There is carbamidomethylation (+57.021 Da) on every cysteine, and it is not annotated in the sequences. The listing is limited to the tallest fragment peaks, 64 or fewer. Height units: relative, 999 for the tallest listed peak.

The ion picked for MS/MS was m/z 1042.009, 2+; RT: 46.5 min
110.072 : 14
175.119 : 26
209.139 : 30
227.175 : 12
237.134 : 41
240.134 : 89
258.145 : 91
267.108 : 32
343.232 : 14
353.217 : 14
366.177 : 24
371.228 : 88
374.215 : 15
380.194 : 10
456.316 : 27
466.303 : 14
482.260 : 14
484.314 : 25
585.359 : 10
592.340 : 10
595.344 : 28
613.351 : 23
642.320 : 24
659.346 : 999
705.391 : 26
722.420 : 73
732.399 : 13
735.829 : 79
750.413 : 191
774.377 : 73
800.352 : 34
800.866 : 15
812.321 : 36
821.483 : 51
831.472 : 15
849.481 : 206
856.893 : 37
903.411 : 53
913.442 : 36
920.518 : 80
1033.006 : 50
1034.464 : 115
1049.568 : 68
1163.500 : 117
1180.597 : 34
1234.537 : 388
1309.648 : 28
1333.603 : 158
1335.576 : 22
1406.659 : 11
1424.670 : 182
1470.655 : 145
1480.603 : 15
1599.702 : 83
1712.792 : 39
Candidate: GSILLEHVAEMEDPSTGAAR
Match probability: 99%
PTMs: none
Calculated monoisotopic mass: 2082.0052 Da
Matched intensity: 97%
From protein: Hexokinase-3 (HK3, P52790)
Residues: 345-364
Organism: Homo sapiens
Stretches of unproven order: G1-I3, P14-T16, G17-A19
Ions assigned:
110.072 : 14 imm(H)
175.119 : 26 y1
209.139 : 30 internal HV-CO
227.175 : 12 internal IL
237.134 : 41 internal HV
240.134 : 89 b3-H2O
258.145 : 91 b3
267.108 : 32 internal EH
343.232 : 14 a4
353.217 : 14 b4-H2O
366.177 : 24 internal EHV
371.228 : 88 b4
374.215 : 15 y4
380.194 : 10 internal LEH
456.316 : 27 a5
466.303 : 14 b5-H2O
482.260 : 14 n/a
484.314 : 25 b5
585.359 : 10 a6
592.340 : 10 n/a
595.344 : 28 b6-H2O
613.351 : 23 b6
642.320 : 24 y7-NH3
659.346 : 999 y7
705.391 : 26 n/a
722.420 : 73 a7
732.399 : 13 b7-H2O
735.829 : 79 y14^2
750.413 : 191 b7
774.377 : 73 y8
800.352 : 34 y15^2
800.866 : 15 n/a
812.321 : 36 n/a
821.483 : 51 a8
831.472 : 15 b8-H2O
849.481 : 206 b8
856.893 : 37 y16^2
903.411 : 53 y9
913.442 : 36 y17^2
920.518 : 80 b9
1033.006 : 50 p-H2O^2
1034.464 : 115 y10
1049.568 : 68 b10
1163.500 : 117 y11
1180.597 : 34 b11
1234.537 : 388 y12
1309.648 : 28 b12
1333.603 : 158 y13
1335.576 : 22 n/a
1406.659 : 11 b13-H2O
1424.670 : 182 b13
1470.655 : 145 y14
1480.603 : 15 n/a
1599.702 : 83 y15
1712.792 : 39 y16

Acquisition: Taxon: Homo sapiens. The data were collected using HCD fragmentation.